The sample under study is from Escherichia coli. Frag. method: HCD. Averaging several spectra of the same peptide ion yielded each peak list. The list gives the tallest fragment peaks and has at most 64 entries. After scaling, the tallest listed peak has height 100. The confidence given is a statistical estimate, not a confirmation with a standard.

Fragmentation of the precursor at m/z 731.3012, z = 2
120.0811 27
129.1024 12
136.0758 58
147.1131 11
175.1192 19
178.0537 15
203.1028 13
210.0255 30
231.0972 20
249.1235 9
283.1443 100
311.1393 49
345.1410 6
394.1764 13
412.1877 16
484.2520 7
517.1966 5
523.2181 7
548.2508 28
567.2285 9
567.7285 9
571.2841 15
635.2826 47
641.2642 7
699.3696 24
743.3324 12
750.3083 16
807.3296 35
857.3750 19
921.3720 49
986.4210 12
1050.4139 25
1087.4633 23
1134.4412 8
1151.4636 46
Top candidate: YFTENGDSPM[+15.9949]ER
Confidence in the match: firm, 99%
Mods: oxidation on M10
Matched intensity: 88%
Backbone bonds with an ion: 8 of 11
Source protein: Poly(A) polymerase I (pcnB, P0ABF1)
Residues: 282-293
Taxon: Escherichia coli
Ion assignments: a2+ = 283.1443; imm Y = 136.0758; b2+ = 311.1393; y8+ = 921.3720; y5+ = 635.2826; y10+ = 1151.4636; y7+ = 807.3296; y4+ = 548.2508; imm F = 120.0811; y9+ = 1050.4139; y10-CH4SO+ = 1087.4633; internal TE = 231.0972; y8-CH4SO+ = 857.3750; y1+ = 175.1192; b3+ = 412.1877; y6+ = 750.3083; y5-CH4SO+ = 571.2841; b3-H2O+ = 394.1764; internal TE-CO = 203.1028; y9-CH4SO+ = 986.4210; y7-CH4SO+ = 743.3324; y10-H2O++ isotope = 567.7285; internal FT = 249.1235; y10-H2O++ = 567.2285; y10-NH3+ = 1134.4412; b4-H2O+ = 523.2181; y4-CH4SO+ = 484.2520; internal TEN = 345.1410; y9-NH3++ = 517.1966